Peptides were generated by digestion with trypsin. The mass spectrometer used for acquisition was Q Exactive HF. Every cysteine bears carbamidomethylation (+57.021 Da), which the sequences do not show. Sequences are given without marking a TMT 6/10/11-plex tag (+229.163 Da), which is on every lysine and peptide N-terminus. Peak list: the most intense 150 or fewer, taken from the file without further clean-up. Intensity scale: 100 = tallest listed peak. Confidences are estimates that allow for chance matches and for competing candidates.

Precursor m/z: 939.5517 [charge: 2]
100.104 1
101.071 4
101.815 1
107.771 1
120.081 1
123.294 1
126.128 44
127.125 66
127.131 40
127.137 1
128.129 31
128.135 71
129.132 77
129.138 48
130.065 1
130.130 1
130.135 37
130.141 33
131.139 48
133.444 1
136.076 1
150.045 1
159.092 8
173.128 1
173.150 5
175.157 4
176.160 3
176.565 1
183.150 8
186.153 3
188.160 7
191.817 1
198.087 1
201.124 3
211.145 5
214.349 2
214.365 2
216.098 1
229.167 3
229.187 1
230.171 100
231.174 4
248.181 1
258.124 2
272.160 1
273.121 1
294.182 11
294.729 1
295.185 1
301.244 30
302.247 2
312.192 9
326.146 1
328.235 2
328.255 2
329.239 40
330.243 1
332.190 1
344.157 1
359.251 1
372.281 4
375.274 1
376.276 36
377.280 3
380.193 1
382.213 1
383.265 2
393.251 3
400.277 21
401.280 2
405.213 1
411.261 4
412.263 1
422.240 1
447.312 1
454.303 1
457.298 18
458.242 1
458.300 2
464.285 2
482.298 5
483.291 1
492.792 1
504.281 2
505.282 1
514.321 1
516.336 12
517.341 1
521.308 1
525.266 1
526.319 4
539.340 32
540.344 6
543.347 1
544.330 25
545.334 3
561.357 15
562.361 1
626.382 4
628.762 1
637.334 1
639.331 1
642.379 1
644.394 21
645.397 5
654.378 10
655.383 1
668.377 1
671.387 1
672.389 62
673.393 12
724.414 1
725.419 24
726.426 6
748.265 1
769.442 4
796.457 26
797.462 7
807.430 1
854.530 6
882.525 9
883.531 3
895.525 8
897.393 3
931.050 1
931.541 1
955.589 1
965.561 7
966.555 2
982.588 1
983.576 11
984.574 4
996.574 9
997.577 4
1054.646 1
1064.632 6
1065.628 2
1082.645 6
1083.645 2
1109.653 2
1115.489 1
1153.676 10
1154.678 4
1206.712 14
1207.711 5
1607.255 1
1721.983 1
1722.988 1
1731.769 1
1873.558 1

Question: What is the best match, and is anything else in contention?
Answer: VAGSQPITVAWYK
Confidence in the match: 99%

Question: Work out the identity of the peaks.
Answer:
101.071,Q immonium
126.128,reporter ion
127.125,reporter ion
127.131,reporter ion
127.137,reporter ion
128.129,reporter ion
128.135,reporter ion
129.132,reporter ion
129.138,reporter ion
130.130,reporter ion
130.135,reporter ion
130.141,reporter ion
131.139,reporter ion
136.076,Y immonium
159.092,W immonium
173.128,int TV-CO
183.150,int PI-CO
198.087,int SQ-H2O
201.124,int TV
211.145,int PI
216.098,int SQ
230.171,cleaved tag
231.174,cleaved tag iso1
258.124,int AW
272.160,int TVA
273.121,int GSQ
294.182,int PIT-H2O
295.185,int PIT-H2O iso1
301.244,a1
302.247,a1 iso1
312.192,int PIT
329.239,b1
330.243,b1 iso1
344.157,int AGSQ
359.251,y1-NH3
372.281,a2
376.276,y1
377.280,y1 iso1
400.277,b2
401.280,b2 iso1
411.261,int PITV
412.263,int PITV iso1
457.298,b3
458.242,int TVAW
458.300,b3 iso1
482.298,int PITVA
516.336,a4
517.341,a4 iso1
526.319,b4-H2O
539.340,y2
540.344,y2 iso1
544.330,b4
545.334,b4 iso1
644.394,a5
645.397,a5 iso1
654.378,b5-H2O
655.383,b5-H2O iso1
668.377,int PITVAW
672.389,b5
673.393,b5 iso1
725.419,y3
726.426,y3 iso1
769.442,b6
796.457,y4
797.462,y4 iso1
854.530,a7
882.525,b7
883.531,b7 iso1
895.525,y5
965.561,b8-H2O
983.576,b8
984.574,b8 iso1
996.574,y6
997.577,y6 iso1
1054.646,a9
1064.632,b9-H2O
1065.628,b9-H2O iso1
1082.645,b9
1083.645,b9 iso1
1109.653,y7
1153.676,b10
1154.678,b10 iso1
1206.712,y8
1207.711,y8 iso1

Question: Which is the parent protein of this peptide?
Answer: Titin (Ttn, A2ASS6), residues 9161 to 9173.

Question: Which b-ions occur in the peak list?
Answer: b1, b2, b3, b4, b5, b6, b7, b8, b9 and b10.